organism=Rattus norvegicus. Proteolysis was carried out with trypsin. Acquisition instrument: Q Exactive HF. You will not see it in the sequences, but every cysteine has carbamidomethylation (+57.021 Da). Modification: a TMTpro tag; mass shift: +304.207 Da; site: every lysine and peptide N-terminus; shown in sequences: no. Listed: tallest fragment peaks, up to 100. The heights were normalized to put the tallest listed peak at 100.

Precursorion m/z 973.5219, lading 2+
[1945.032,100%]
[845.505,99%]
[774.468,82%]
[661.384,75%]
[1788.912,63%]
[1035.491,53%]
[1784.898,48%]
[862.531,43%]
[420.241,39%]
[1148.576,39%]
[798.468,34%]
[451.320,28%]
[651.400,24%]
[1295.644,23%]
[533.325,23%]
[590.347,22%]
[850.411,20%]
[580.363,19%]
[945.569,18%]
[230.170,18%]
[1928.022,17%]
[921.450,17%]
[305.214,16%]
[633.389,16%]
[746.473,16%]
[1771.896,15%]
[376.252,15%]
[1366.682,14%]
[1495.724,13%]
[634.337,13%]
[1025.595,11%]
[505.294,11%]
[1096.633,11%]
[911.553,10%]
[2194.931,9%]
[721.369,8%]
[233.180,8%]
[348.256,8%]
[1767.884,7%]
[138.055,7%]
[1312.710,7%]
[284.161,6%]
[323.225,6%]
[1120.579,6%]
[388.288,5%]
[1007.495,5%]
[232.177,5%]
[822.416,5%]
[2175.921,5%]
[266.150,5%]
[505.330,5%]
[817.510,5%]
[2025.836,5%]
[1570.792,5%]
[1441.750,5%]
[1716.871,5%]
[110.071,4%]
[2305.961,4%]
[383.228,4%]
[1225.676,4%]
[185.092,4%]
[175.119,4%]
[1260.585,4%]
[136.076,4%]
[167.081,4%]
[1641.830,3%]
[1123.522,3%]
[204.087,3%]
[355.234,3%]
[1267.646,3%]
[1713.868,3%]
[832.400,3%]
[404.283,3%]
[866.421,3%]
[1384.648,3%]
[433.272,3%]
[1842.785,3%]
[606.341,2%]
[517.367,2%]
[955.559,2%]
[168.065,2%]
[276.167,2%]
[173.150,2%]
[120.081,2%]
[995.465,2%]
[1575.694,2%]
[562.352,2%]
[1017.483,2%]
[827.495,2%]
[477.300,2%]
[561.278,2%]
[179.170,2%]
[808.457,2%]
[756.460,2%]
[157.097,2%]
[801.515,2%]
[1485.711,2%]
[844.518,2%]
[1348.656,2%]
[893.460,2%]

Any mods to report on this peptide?
No, none to report.

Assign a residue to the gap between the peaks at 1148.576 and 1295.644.
A residue mass of 147.068, that of phenylalanine (F), matches the observed gap of 147.068.

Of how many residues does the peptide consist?
A total of 12 residues.

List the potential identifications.
  AEESEANIFAEK	secure, 99%

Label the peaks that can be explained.
120.081 = imm(F), 305.214 = whole tag, 348.256 = a1, 376.252 = b1, 451.320 = y1, 477.300 = a2, 505.294 = b2, 562.352 = y2-H2O, 580.363 = y2, 606.341 = a3, 633.389 = y3-H2O, 634.337 = b3, 651.400 = y3, 721.369 = b4, 798.468 = y4, 822.416 = a5, 832.400 = b5-H2O, 850.411 = b5, 911.553 = y5, 921.450 = b6, 1007.495 = a7, 1017.483 = b7-H2O, 1025.595 = y6, 1035.491 = b7, 1096.633 = y7, 1120.579 = a8, 1148.576 = b8, 1225.676 = y8, 1267.646 = a9, 1295.644 = b9, 1312.710 = y9, 1366.682 = b10, 1441.750 = y10, 1495.724 = b11, 1570.792 = y11

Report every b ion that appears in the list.
b1, b2, b3, b4, b5, b6, b7, b8, b9, b10 and b11.